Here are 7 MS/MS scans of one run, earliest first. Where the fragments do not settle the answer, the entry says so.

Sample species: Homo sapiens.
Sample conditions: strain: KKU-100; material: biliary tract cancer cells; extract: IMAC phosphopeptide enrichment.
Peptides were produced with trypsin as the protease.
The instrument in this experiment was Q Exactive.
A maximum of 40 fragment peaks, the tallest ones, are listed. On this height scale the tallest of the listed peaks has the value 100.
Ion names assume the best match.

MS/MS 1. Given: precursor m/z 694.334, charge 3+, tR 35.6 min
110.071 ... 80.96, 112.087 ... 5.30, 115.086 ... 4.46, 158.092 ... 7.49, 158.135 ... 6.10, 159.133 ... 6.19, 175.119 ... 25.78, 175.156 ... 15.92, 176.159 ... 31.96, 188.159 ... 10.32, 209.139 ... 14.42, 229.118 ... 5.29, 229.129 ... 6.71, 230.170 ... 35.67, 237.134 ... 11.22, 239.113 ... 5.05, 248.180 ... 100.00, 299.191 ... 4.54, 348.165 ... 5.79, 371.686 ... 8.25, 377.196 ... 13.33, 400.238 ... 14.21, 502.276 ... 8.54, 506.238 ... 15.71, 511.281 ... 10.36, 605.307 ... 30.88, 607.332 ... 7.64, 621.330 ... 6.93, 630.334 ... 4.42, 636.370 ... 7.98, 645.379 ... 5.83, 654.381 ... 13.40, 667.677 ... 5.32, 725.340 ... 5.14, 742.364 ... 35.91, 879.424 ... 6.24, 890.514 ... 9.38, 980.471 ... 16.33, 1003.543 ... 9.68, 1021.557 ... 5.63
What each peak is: 175.119: y(1) | 377.196: y(3) | 506.238: y(4) | 605.307: y(5) | 742.364: y(6) | 371.686: y(6)++ | 879.424: y(7) | 980.471: y(8) | 158.092: y(1)-NH3 | 229.129: y(2)-NH3 | 725.340: y(6)-NH3 | 209.139: internal-HV-CO | 229.118: internal-VE | 237.134: internal-HV | 239.113: internal-TH | 110.071: imm(H) | 112.087: imm(R-NH3) | 230.170: intact tag
Possible peptides:
* [TMT6plex]-ARSTS[Phospho]ATDTHHVEMAR at M+2 (prob. 50%)
* [TMT6plex]-ARSTSAT[Phospho]DTHHVEMAR at M+2 (prob. 20%)
* [TMT6plex]-ARS[Phospho]TSATDTHHVEMAR at M+2 (prob. 15%)
* [TMT6plex]-ARST[Phospho]SATDTHHVEMAR at M+2 (prob. 10%)
The peaks do not settle the modification site.

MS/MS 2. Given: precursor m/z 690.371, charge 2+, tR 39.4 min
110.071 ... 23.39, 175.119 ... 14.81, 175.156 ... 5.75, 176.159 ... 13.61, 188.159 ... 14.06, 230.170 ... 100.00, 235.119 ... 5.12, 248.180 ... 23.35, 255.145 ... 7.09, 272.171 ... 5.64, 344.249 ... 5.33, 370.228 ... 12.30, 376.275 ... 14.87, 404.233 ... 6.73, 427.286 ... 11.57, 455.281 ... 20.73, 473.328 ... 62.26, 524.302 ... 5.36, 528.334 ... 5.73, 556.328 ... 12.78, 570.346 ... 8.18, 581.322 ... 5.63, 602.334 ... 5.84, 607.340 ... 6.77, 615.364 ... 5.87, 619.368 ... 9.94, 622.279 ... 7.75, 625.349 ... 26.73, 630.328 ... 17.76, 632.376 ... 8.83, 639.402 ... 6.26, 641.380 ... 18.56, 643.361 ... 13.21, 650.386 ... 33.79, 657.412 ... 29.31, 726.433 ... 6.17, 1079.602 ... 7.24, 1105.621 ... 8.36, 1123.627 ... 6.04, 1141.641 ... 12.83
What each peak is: 376.275: y(1) | 473.328: y(2) | 455.281: b(2) | 556.328: b(3) | 643.361: b(4) | 639.402: y(4)-H3PO4 | 726.433: y(5)-H3PO4 | 625.349: b(4)-H2O | 427.286: a(2) | 528.334: a(3) | 615.364: a(4) | 641.380: p-H3PO4++ | 230.170: intact tag
Possible peptides:
* [TMT6plex]-PQTSPS[Phospho]PK[TMT6plex] (prob. 55%)
* [TMT6plex]-PQTS[Phospho]PSPK[TMT6plex] (prob. 45%)
The peaks do not settle the modification site.

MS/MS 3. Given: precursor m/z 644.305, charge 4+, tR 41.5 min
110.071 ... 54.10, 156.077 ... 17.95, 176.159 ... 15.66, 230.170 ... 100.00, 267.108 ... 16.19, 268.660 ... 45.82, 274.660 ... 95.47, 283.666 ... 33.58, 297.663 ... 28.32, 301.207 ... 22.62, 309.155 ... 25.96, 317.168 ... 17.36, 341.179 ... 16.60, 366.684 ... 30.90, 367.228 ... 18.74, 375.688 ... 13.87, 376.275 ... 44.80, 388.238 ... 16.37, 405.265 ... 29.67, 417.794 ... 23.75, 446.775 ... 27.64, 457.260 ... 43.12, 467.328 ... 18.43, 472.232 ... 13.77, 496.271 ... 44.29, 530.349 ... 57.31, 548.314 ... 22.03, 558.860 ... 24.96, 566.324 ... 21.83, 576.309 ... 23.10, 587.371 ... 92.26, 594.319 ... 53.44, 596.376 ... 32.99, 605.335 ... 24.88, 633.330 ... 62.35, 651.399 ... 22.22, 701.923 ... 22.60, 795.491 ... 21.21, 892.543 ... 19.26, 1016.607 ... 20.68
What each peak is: 376.275: y(1) | 417.794: y(3)++ | 467.328: y(4)++ | 301.207: b(1) | 388.238: b(2) | 530.349: y(6)-H3PO4++ | 558.860: y(7)-H3PO4++ | 587.371: y(8)-H3PO4++ | 651.399: y(9)-H3PO4++ | 701.923: y(10)-H3PO4++ | 457.260: b(3)-H3PO4 | 594.319: b(4)-H3PO4 | 297.663: b(4)-H3PO4++ | 341.179: b(5)-H3PO4++ | 110.071: imm(H) | 230.170: intact tag
Possible peptides:
* [TMT6plex]-ASS[Phospho]HSS[Phospho]QTQGGGS[Phospho]VTK[TMT6plex]K[TMT6plex] (prob. 70%)
* [TMT6plex]-ASS[Phospho]HS[Phospho]SQTQGGGS[Phospho]VTK[TMT6plex]K[TMT6plex] (prob. 10%)
* [TMT6plex]-ASS[Phospho]HSSQT[Phospho]QGGGS[Phospho]VTK[TMT6plex]K[TMT6plex] (prob. 5%)
The peaks do not settle the modification site.

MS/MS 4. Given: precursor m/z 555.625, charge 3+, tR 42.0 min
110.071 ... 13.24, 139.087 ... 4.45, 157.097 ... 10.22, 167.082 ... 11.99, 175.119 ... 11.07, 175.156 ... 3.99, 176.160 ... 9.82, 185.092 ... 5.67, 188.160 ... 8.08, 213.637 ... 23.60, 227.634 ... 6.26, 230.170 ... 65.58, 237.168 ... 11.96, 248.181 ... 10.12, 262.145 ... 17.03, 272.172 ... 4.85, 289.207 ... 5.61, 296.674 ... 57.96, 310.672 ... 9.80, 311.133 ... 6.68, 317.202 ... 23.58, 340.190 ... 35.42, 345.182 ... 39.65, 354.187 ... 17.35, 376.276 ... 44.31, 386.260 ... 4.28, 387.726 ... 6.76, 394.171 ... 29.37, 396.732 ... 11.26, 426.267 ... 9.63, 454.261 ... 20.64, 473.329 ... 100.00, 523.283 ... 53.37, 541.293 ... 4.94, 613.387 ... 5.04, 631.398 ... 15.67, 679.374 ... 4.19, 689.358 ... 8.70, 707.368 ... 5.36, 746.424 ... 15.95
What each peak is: 376.276: y(1) | 473.329: y(2) | 237.168: y(2)++ | 631.398: y(4) | 746.424: y(5) | 317.202: b(1) | 454.261: b(2) | 227.634: b(2)++ | 311.133: b(3)++ | 613.387: y(4)-H2O | 523.283: b(3)-H3PO4 | 262.145: b(3)-H3PO4++ | 310.672: b(4)-H3PO4++ | 707.368: b(5)-H3PO4 | 354.187: b(5)-H3PO4++ | 394.171: b(5)-H2O++ | 289.207: a(1) | 426.267: a(2) | 157.097: internal-PS-CO | 167.082: internal-PS-H2O | 185.092: internal-PS | 110.071: imm(H) | 230.170: intact tag
Possible peptides:
* [TMT6plex]-SHS[Phospho]PSIDGTPK[TMT6plex] at M+1 (prob. 95%)

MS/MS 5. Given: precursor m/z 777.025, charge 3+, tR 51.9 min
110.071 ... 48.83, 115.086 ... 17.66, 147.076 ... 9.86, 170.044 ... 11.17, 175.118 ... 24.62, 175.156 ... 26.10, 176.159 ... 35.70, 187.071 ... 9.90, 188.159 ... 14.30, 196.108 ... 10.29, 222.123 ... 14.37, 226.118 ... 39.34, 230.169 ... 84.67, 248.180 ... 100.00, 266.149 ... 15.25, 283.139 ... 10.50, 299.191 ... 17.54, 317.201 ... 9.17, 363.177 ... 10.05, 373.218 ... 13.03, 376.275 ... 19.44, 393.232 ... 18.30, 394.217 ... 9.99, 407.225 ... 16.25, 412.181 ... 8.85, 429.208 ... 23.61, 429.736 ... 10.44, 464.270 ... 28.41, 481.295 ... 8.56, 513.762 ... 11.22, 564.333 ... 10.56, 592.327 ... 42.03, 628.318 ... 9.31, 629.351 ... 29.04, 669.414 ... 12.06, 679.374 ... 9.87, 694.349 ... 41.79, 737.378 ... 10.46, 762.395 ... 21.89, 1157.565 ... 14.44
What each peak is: 147.076: y(1) | 429.208: y(4) | 694.349: y(7) | 393.232: b(1) | 464.270: b(2) | 592.327: b(3) | 187.071: y(2)-NH3 | 412.181: y(4)-NH3 | 762.395: b(5)-H3PO4 | 564.333: a(3) | 266.149: internal-PPA | 283.139: internal-PQG | 363.177: internal-PQH | 628.318: internal-PQHPPA | 110.071: imm(H) | 230.169: intact tag
Possible peptides:
* [TMT6plex]-YAQTS[Phospho]PQGMPQHPPAPQGQ (prob. 75%)
* [TMT6plex]-YAQT[Phospho]SPQGMPQHPPAPQGQ (prob. 15%)
The peaks do not settle the modification site.

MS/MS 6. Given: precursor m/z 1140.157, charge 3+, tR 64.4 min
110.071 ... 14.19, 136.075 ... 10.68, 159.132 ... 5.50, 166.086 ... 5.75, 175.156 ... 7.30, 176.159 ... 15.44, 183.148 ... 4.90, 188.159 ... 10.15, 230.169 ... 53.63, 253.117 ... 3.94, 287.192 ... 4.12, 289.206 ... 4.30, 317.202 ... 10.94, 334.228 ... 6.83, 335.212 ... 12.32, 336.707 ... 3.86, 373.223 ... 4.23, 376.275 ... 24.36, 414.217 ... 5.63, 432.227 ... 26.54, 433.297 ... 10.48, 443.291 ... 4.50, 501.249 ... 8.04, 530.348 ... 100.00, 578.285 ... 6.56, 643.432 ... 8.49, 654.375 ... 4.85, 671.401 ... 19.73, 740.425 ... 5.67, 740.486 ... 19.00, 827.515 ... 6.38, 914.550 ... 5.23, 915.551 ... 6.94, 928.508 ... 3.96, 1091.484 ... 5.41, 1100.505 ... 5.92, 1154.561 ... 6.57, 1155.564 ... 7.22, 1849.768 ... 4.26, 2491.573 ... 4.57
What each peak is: 376.275: y(1) | 433.297: y(2) | 530.348: y(3) | 643.432: y(4) | 740.486: y(5) | 827.515: y(6) | 914.550: y(7) | 287.192: b(1) | 443.291: b(2) | 671.401: b(4) | 654.375: b(4)-NH3 | 740.425: b(5)-H3PO4 | 110.071: imm(H) | 136.075: imm(Y) | 230.169: intact tag | 915.551: y(7) isotope
Possible peptides:
* [TMT6plex]-GRLDS[Phospho]S[Phospho]EM[Oxidation]DHSENEDYTMSSPLPGK[TMT6plex] at M+2 (prob. 15%)
* [TMT6plex]-GRLDS[Phospho]SEM[Oxidation]DHS[Phospho]ENEDYTMSSPLPGK[TMT6plex] at M+2 (prob. 10%)
* [TMT6plex]-GRLDS[Phospho]SEM[Oxidation]DHSENEDY[Phospho]TMSSPLPGK[TMT6plex] at M+2 (prob. 10%)
* [TMT6plex]-GRLDS[Phospho]SEM[Oxidation]DHSENEDYT[Phospho]MSSPLPGK[TMT6plex] at M+2 (prob. 10%)
The peaks do not settle the modification site.

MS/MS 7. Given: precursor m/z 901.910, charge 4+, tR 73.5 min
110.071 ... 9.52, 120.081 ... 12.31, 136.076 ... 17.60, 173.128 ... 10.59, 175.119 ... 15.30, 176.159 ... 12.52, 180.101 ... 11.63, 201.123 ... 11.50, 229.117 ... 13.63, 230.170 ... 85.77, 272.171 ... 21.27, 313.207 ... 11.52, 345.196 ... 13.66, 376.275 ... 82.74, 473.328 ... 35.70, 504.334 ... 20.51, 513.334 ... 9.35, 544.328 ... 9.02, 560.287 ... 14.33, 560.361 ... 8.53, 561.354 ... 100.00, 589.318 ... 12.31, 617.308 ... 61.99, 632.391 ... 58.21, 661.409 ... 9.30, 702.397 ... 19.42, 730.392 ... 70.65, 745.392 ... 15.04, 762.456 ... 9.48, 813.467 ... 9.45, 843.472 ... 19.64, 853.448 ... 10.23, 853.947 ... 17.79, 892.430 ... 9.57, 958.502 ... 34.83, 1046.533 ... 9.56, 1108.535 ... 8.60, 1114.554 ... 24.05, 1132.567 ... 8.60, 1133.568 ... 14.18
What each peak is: 376.275: y(1) | 504.334: y(2) | 561.354: y(3) | 632.391: y(4) | 345.196: b(1) | 560.287: b(3) | 617.308: b(4) | 730.392: b(5) | 843.472: b(6) | 958.502: b(7) | 1132.567: b(9) | 544.328: y(3)-NH3 | 1114.554: b(9)-H2O | 702.397: a(5) | 173.128: internal-SL-CO | 201.123: internal-SL | 229.117: internal-LD | 230.170: intact tag | 1133.568: b(9) isotope
Possible peptides:
* [TMT6plex]-DSQGLLDSSLM[Oxidation]AS[Phospho]GTASRSEDEES[Phospho]LAGQK[TMT6plex] at M+1 (prob. 10%)
* [TMT6plex]-DSQGLLDSSLM[Oxidation]ASGTASRS[Phospho]EDEES[Phospho]LAGQK[TMT6plex] at M+1 (prob. 10%)
* [TMT6plex]-DSQGLLDSSLM[Oxidation]ASGTAS[Phospho]RSEDEES[Phospho]LAGQK[TMT6plex] at M+1 (prob. 10%)
* [TMT6plex]-DSQGLLDSSLM[Oxidation]AS[Phospho]GTASRS[Phospho]EDEESLAGQK[TMT6plex] at M+1 (prob. 10%)
The peaks do not settle the modification site.